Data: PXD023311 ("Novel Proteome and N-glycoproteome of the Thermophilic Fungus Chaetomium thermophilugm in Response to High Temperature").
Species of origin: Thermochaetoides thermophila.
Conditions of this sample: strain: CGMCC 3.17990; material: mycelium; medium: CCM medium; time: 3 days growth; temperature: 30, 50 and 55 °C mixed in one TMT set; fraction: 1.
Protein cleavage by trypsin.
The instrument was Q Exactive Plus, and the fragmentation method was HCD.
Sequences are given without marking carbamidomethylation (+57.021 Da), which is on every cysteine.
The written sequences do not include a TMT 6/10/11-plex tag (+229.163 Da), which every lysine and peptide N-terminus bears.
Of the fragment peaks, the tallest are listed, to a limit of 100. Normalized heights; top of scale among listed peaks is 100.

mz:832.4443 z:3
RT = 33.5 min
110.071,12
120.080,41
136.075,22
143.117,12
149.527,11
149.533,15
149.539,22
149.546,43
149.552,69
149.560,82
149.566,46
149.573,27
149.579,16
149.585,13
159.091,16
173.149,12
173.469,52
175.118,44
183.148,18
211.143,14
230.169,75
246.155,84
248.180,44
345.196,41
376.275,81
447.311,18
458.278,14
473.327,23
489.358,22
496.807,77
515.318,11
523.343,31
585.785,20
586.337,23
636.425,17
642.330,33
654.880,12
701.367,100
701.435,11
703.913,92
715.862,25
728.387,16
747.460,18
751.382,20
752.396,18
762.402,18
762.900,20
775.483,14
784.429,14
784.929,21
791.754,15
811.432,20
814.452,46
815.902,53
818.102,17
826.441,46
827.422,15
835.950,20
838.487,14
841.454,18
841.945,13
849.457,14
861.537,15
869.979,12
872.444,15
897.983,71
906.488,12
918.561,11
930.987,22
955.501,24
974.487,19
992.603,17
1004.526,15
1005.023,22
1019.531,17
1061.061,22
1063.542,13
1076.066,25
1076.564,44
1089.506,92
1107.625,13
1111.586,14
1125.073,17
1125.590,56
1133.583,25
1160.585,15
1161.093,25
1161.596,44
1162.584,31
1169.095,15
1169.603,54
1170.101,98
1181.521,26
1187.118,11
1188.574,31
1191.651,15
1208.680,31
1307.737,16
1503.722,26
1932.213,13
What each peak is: immonium F 120.080, y1 175.118, cleaved tag 230.169, y2 246.155, b1 345.196, b2 458.278, y6++ 496.807, b3 586.337, b4 701.367, y10++ 703.913, KFIE internal 747.460, b5 814.452, prec-H2O+++ 826.441, y12++ 841.454, y13++ 897.983, b12++ 930.987, y14++ 955.501, b6 974.487, y6 992.603, b13++ 1004.526, b13++ iso1 1005.023, y15++ 1019.531, b14++ 1061.061, y16++ 1076.066, y16++ iso1 1076.564, b7 1089.506, y7 1107.625, b15++ 1125.590, a8 1160.585, b16++ 1161.093, b16++ iso1 1161.596, b8 1188.574, y8-NH3 1191.651, y8 1208.680, y9 1307.737, b11 1503.722
Call: DLQDLCDVVTDKFIEAR
Certainty: secure, 99%
Modifications: only the fixed ones; Chemical formula: C103[13C]8H181N25[15N]2O35S; Calculated monoisotopic mass: 2494.3143 Da; Precursor error: -1.3 ppm; Species: Chaetomium thermophilum; Order not shown by the fragments: none